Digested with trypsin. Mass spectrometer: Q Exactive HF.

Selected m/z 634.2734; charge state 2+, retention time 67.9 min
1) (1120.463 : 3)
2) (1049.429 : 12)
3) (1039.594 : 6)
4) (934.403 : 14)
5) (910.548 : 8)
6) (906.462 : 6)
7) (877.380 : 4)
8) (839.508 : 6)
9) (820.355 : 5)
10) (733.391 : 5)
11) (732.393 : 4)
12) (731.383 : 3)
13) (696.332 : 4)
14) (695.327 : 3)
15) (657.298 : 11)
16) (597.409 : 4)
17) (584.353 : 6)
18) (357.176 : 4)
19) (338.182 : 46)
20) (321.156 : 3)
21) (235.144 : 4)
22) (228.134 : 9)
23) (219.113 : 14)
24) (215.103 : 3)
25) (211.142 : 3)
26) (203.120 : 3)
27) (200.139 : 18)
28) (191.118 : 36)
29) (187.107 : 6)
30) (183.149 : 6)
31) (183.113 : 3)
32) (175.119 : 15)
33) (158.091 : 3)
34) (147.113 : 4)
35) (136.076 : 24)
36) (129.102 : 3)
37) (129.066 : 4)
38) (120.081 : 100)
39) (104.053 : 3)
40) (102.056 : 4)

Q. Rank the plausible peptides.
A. FADGGYGFDYR
Confidence: 0.99
Close rivals: none

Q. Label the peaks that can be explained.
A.
m/z 175.119: y1
m/z 338.182: y2
m/z 657.298: y5
m/z 820.355: y6
m/z 877.380: y7
m/z 934.403: y8
m/z 1049.429: y9
m/z 1120.463: y10
m/z 219.113: b2
m/z 158.091: y1-NH3
m/z 321.156: y2-NH3
m/z 191.118: a2
m/z 120.081: imm. F
m/z 136.076: imm. Y
Probable second peptide in the scan: NLEAGANPIVLR, 2+, precursor 633.86. Ions: b2 228.134, b3 357.176, y5 597.409, y8 839.508, y9 910.548